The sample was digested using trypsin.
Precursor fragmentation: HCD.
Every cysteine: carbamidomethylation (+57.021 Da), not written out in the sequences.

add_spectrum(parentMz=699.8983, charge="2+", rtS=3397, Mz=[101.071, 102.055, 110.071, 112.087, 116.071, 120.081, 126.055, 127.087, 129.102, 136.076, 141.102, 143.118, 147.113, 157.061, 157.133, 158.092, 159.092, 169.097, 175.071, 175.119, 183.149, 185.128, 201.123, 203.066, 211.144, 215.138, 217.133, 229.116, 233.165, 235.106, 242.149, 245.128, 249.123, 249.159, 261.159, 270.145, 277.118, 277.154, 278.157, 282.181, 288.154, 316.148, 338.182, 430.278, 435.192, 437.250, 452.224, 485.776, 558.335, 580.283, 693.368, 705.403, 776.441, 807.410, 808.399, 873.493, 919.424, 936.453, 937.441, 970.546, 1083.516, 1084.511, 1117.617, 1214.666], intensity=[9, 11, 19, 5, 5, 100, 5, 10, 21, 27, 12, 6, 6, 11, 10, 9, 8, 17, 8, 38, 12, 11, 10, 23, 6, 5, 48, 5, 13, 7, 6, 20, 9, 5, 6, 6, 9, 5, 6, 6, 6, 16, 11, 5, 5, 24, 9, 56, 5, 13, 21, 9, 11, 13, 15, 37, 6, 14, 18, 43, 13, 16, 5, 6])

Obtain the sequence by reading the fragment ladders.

The precursor sits at m/z 699.8983 with charge 2+, so the neutral mass is 1397.782 Da.

Stepping through the y ions from the C-terminus, beginning from water plus a proton (19.018):
y1 175.119: +156.101 = R
y 430.278: +255.159 = a gap that could be R + V
y 558.335: +128.057 = Q
y 705.403: +147.068 = F
y 776.441: +71.038 = A
y 873.493: +97.052 = P
y 970.546: +97.053 = P
y 1117.617: +147.071 = F
y 1214.666: +97.049 = P
Step from the final y ion to the whole peptide (MH+): 184.12 = a gap that could be A + L/I

Reading the b ions from the N-terminus, with a proton (1.007) as the start:
b2 185.128: +184.121 = a gap that could be A + L/I
b3 282.181: +97.053 = P

Combined: [184.121]PFPPAFQ[255.159]R. These steps give only the mass of each gap.

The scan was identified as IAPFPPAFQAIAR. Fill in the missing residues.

- IA: calculated 184.121, observed 184.121
- AIA: calculated 255.158, observed 255.159
The whole peptide comes to 1397.782 Da, against 1397.782 measured.

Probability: 99%
Assigned peaks:
101.071	imm. Q
112.087	imm. R-17
120.081	imm. F
141.102	int AP-28
157.133	a2
158.092	y1-17
169.097	int AP
175.119	y1
185.128	b2
217.133	int PF-28
245.128	int PF
282.181	b3
430.278	y4
437.250	y8^2
485.776	y9^2
558.335	y5
705.403	y6
776.441	y7
873.493	y8
970.546	y9
1117.617	y10
1214.666	y11
Likely also present: SDLFENLQNYR, 2+, precursor 699.83. Ions: b2 203.066, b3 316.148, y2 338.182, y3 452.224, y4 580.283, y5 693.368, y6 807.410, y7 936.453, y8 1083.516